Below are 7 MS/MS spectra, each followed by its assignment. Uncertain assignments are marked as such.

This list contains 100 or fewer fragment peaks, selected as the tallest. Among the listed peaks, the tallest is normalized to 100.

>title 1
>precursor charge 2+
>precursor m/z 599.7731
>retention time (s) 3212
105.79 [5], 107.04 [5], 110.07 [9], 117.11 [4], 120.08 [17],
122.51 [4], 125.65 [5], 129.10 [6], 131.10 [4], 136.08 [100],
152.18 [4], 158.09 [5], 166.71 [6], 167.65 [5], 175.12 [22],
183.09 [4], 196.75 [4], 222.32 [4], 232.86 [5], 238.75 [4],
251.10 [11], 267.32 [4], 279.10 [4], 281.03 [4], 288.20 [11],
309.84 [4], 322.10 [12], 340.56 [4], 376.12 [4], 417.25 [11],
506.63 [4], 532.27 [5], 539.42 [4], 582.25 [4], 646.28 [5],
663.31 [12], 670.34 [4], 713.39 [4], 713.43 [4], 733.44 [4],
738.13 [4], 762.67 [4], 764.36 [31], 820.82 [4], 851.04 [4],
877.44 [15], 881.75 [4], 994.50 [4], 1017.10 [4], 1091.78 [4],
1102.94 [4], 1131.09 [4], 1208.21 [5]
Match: [Carbamyl]-N[Deamidated]YITMDELR (confidence 99%)
Modified residues: carbamylation on the N-terminus and deamidation on N1 | Bonds covered: 7 of 8 | Residues whose order the peaks leave open: N1-Y2
Explained peaks: 175.12 y_1; 288.20 y_2; 417.25 y_3; 532.27 y_4; 663.31 y_5; 764.36 y_6; 877.44 y_7; 322.10 b_2; 158.09 y_1-NH3; 646.28 y_5-NH3; 376.12 MDE internal; 136.08 imm Y

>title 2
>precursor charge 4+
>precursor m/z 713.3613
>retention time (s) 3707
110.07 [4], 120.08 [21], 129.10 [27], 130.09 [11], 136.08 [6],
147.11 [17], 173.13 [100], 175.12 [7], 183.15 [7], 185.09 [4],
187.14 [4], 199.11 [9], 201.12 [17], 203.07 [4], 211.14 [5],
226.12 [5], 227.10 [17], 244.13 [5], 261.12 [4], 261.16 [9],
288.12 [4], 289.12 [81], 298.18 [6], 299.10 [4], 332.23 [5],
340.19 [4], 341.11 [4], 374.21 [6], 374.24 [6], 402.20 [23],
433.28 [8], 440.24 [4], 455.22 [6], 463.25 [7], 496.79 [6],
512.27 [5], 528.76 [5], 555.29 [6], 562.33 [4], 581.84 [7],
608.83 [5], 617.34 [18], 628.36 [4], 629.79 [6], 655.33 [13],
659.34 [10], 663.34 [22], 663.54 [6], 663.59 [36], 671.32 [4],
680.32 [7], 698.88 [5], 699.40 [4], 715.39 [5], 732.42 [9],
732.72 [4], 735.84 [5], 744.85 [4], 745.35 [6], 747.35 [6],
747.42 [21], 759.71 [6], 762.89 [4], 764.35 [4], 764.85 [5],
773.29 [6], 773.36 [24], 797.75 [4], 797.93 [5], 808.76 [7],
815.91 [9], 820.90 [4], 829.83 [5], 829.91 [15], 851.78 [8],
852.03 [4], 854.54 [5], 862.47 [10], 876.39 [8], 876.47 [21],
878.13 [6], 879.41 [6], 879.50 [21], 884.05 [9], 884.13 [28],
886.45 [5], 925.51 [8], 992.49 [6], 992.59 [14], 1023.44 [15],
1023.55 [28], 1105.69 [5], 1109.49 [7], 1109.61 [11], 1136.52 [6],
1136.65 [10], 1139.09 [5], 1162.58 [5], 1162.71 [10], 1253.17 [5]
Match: SLPELDRDKSDSDTEGLLFSRDLNK (confidence 90%)
Modified residues: none | Bonds covered: 9 of 24 | Residues whose order the peaks leave open: S1-L2, E4-D6, R7-E15, G16-L17, F19-D22
Explained peaks: 147.11 y_1; 261.16 y_2; 374.24 y_3; 440.24 y_7^2; 496.79 y_8^2; 581.84 y_10^2; 732.72 y_19^3; 201.12 b_2; 298.18 b_3; 655.33 b_6; 129.10 y_1-H2O; 130.09 y_1-NH3; 244.13 y_2-NH3; 628.36 y_5-NH3; 455.22 b_8-NH3^2; 173.13 a_2; 288.12 TEG internal; 340.19 LPE internal; 120.08 imm F

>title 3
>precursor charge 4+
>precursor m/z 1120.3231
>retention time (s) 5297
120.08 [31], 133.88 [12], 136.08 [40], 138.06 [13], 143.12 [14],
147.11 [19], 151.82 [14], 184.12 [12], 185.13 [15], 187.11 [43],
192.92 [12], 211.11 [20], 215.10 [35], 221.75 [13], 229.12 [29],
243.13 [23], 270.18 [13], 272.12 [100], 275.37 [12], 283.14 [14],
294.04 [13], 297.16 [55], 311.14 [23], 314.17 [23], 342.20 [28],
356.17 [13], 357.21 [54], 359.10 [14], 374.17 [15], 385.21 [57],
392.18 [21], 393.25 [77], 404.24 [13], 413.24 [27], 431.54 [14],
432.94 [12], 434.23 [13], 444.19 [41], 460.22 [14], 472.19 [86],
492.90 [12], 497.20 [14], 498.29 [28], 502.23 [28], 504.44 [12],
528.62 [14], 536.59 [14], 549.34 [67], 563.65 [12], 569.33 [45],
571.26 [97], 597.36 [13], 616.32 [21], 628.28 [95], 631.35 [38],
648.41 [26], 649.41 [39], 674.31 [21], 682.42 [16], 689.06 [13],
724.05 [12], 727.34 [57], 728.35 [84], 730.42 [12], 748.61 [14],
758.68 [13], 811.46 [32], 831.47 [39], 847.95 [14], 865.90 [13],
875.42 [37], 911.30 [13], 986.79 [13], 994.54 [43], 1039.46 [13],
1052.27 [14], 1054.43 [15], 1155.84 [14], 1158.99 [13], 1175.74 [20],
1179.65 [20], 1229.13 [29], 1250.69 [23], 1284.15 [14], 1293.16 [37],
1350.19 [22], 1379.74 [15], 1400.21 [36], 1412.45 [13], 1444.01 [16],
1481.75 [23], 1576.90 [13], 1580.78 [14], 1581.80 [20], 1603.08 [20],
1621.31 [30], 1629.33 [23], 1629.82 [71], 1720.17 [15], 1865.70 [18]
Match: DVGILALEVYFPAQYVDQTDLEKYNNVEAGKYTVGLGQTR via the M+1 peak (confidence 75%); alternatively DVGILALEVYFPAQYVDQTDLEKYN[Deamidated]NVEAGKYTVGLGQTR (confidence 5%); alternatively DVGILALEVYFPAQYVDQTDLEKYNN[Deamidated]VEAGKYTVGLGQTR (confidence 5%)
Explained peaks, taking the likeliest candidate: 631.35 y_6; 730.42 y_7; 831.47 y_8; 994.54 y_9; 1179.65 y_11; 1250.69 y_12; 1379.74 y_13; 1350.19 y_24^2; 1580.78 y_28^2; 1629.33 y_29^2; 215.10 b_2; 272.12 b_3; 385.21 b_4; 498.29 b_5; 569.33 b_6; 682.42 b_7; 811.46 b_8; 1284.15 y_23-NH3^2; 187.11 a_2; 357.21 a_4; 270.18 VGI internal; 297.16 PAQ internal; 314.17 ALE internal; 342.20 LEV internal; 374.17 EVY-H2O internal; 392.18 EVY internal; 413.24 ALEV internal; 460.22 PAQY internal; 674.31 PAQYVD internal; 120.08 imm F; 136.08 imm Y; 1629.82 y_29^2 13C

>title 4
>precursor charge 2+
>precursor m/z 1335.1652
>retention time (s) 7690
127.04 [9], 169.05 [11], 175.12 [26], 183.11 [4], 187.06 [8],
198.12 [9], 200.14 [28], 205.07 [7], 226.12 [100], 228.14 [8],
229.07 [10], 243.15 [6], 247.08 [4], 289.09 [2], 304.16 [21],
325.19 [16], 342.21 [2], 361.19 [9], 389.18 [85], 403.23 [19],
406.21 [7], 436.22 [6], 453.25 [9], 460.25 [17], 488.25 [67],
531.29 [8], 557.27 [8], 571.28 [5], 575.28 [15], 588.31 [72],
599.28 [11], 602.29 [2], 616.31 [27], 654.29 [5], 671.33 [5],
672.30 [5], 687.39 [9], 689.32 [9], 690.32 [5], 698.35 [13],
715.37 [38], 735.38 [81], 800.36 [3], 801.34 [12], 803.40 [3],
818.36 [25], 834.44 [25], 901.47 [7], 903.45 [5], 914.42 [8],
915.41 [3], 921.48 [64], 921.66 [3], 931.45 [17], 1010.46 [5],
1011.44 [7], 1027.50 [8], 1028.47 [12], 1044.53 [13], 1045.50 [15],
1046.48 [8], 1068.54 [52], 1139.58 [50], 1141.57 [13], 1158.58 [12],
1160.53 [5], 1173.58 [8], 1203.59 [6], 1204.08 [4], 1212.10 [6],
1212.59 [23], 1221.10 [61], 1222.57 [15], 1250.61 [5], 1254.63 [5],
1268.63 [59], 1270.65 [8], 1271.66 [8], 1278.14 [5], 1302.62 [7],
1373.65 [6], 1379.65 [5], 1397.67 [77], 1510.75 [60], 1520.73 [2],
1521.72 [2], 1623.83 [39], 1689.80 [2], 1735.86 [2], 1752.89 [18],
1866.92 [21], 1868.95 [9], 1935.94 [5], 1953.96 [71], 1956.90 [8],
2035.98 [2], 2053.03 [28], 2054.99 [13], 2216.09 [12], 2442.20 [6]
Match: NLPQYVSNELLEEAFSVFGQVER via the M+1 peak (confidence 90%)
Modified residues: none | Bonds covered: 21 of 22 | Residues whose order the peaks leave open: N1-L2
Explained peaks: 175.12 y_1; 304.16 y_2; 403.23 y_3; 531.29 y_4; 588.31 y_5; 735.38 y_6; 834.44 y_7; 921.48 y_8; 1068.54 y_9; 1139.58 y_10; 1268.63 y_11; 1397.67 y_12; 1510.75 y_13; 1623.83 y_14; 1752.89 y_15; 1866.92 y_16; 1953.96 y_17; 2053.03 y_18; 2216.09 y_19; 1221.10 y_21^2; 228.14 b_2; 325.19 b_3; 453.25 b_4; 616.31 b_5; 715.37 b_6; 1045.50 b_9; 1158.58 b_10; 1271.66 b_11; 571.28 y_5-NH3; 1250.61 y_11-H2O; 1379.65 y_12-H2O; 1735.86 y_15-NH3; 1935.94 y_17-H2O; 2035.98 y_18-NH3; 1212.10 y_21-H2O^2; 1212.59 y_21-NH3^2; 436.22 b_4-NH3; 599.28 b_5-NH3; 698.35 b_6-NH3; 1028.47 b_9-NH3; 1254.63 b_11-NH3; 200.14 a_2; 198.12 PQ-CO internal; 226.12 PQ internal; 389.18 PQY internal; 488.25 PQYV internal; 575.28 PQYVS internal; 689.32 PQYVSN internal

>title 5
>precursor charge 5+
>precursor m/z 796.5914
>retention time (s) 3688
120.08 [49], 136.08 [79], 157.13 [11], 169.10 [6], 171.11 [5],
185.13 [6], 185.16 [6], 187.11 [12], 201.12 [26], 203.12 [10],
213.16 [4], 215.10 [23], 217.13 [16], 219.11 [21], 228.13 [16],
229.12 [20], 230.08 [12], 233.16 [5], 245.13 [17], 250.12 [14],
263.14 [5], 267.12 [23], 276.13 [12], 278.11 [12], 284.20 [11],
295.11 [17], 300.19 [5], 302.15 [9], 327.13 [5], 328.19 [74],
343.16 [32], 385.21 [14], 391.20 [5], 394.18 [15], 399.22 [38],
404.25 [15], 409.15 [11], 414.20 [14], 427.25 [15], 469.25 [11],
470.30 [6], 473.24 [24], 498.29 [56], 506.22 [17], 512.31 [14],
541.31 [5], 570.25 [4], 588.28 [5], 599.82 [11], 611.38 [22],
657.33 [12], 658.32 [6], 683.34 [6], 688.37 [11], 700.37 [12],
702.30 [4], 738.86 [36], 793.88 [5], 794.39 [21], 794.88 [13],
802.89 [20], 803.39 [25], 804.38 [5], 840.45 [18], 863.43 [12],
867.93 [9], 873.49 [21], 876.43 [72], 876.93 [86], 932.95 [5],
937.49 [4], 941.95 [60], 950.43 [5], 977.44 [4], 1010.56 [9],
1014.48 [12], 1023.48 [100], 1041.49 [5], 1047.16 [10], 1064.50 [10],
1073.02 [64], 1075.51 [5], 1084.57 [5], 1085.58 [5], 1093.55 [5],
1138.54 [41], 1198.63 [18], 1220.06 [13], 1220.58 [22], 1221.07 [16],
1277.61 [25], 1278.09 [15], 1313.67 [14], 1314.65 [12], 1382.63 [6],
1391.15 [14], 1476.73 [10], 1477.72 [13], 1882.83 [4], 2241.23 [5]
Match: VDIVAINDPFIDLNYMVYMFQYDSTHGKFHGTVK via the M+1 peak (confidence 90%)
Modified residues: none | Bonds covered: 24 of 33 | Residues whose order the peaks leave open: V1-D2, N7-D8, D12-N14, S24-T25, G27-K28, G31-K34
Explained peaks: 404.25 y_4; 541.31 y_5; 688.37 y_6; 873.49 y_8; 1010.56 y_9; 1198.63 y_11; 599.82 y_11^2; 1313.67 y_12; 657.33 y_12^2; 1476.73 y_13; 738.86 y_13^2; 802.89 y_14^2; 876.43 y_15^2; 941.95 y_16^2; 1023.48 y_17^2; 1073.02 y_18^2; 1138.54 y_19^2; 1220.06 y_20^2; 1391.15 y_23^2; 1014.48 y_25^3; 215.10 b_2; 328.19 b_3; 427.25 b_4; 498.29 b_5; 611.38 b_6; 840.45 b_8; 937.49 b_9; 1084.57 b_10; 793.88 y_14-H2O^2; 794.39 y_14-NH3^2; 867.93 y_15-NH3^2; 932.95 y_16-H2O^2; 1064.50 y_18-NH3^2; 1382.63 y_23-NH3^2; 187.11 a_2; 300.19 a_3; 470.30 a_5; 157.13 AI-CO internal; 171.11 VA internal; 185.13 AI internal; 185.16 IV-CO internal; 201.12 TV internal; 213.16 IV internal; 217.13 PF-CO internal; 228.13 IN internal; 229.12 DI internal; 230.08 ND internal; 245.13 PF internal; 250.12 NY-CO internal; 263.14 VY internal; 267.12 YM-CO internal; 276.13 FQ internal; 278.11 NY internal; 284.20 IVA internal; 295.11 YM internal; 327.13 NDP internal; 343.16 IND internal; 391.20 LNY internal; 394.18 YMV internal; 399.22 DIVA internal; 409.15 NYM internal; 414.20 AIND internal; 473.24 DPFI internal; 506.22 DLNY internal; 700.37 PFIDLN internal; 120.08 imm F; 136.08 imm Y; 803.39 y_14^2 13C; 876.93 y_15^2 13C; 1085.58 b_10 13C

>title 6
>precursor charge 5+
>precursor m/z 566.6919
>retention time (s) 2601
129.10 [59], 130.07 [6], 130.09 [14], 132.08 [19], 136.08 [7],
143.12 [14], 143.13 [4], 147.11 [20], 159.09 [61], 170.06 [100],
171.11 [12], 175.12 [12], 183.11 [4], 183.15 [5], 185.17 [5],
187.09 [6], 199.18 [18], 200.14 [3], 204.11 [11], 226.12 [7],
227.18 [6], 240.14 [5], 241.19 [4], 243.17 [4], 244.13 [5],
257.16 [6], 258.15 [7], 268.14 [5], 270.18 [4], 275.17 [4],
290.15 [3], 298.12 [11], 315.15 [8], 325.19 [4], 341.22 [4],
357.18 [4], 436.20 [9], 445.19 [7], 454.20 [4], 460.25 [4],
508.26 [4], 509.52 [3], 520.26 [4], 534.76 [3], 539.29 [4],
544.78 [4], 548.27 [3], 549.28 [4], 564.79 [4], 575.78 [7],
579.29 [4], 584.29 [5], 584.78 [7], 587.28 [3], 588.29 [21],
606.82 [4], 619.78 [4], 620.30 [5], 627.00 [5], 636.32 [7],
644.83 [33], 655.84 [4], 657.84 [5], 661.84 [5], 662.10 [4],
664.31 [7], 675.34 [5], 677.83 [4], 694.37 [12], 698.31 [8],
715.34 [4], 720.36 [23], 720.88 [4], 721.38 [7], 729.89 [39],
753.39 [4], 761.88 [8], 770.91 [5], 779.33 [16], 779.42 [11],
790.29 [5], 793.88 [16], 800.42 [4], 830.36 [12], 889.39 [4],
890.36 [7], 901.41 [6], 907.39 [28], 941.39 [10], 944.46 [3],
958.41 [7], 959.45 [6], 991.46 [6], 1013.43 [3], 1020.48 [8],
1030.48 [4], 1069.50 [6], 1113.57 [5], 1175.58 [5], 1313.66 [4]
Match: WQVSREDQDKVAVLSQNRTENAQK (confidence 90%)
Modified residues: none | Bonds covered: 11 of 23 | Residues whose order the peaks leave open: W1-Q2, V3-D7, Q8-K10, Q16-E20, N21-A22
Explained peaks: 147.11 y_1; 275.17 y_2; 460.25 y_4; 544.78 y_9^2; 1175.58 y_10; 588.29 y_10^2; 644.83 y_11^2; 694.37 y_12^2; 729.89 y_13^2; 779.42 y_14^2; 315.15 b_2; 901.41 b_7; 129.10 y_1-H2O; 130.09 y_1-NH3; 257.16 y_2-H2O; 258.15 y_2-NH3; 636.32 y_11-NH3^2; 720.88 y_13-H2O^2; 721.38 y_13-NH3^2; 770.91 y_14-NH3^2; 1313.66 y_23-NH3^2; 298.12 b_2-NH3; 677.83 b_11-NH3^2; 270.18 VAV internal; 159.09 imm W

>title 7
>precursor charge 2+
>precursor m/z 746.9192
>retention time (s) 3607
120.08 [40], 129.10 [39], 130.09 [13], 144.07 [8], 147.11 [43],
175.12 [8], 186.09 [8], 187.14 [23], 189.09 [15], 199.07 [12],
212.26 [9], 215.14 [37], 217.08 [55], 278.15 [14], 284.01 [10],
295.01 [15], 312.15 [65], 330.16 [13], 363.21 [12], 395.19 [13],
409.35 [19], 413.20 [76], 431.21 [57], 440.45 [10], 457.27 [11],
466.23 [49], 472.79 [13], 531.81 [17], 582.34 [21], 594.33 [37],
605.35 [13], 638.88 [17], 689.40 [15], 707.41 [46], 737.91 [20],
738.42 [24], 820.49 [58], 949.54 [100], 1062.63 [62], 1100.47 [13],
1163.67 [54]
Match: DTLTLEILKSTMK (confidence 99%)
Modified residues: none | Bonds covered: 11 of 12 | Residues whose order the peaks leave open: S10-T11
Explained peaks: 147.11 y_1; 278.15 y_2; 466.23 y_4; 594.33 y_5; 707.41 y_6; 820.49 y_7; 949.54 y_8; 1062.63 y_9; 531.81 y_9^2; 1163.67 y_10; 582.34 y_10^2; 638.88 y_11^2; 689.40 y_12^2; 217.08 b_2; 330.16 b_3; 431.21 b_4; 129.10 y_1-H2O; 130.09 y_1-NH3; 199.07 b_2-H2O; 312.15 b_3-H2O; 413.20 b_4-H2O; 189.09 a_2; 737.91 precursor-H2O^2; 187.14 TL-CO internal; 215.14 TL internal; 457.27 LTLE internal; 738.42 precursor-H2O^2 13C

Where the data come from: Derived from Homo sapiens. Digest: trypsin. Spectra were acquired by HCD fragmentation.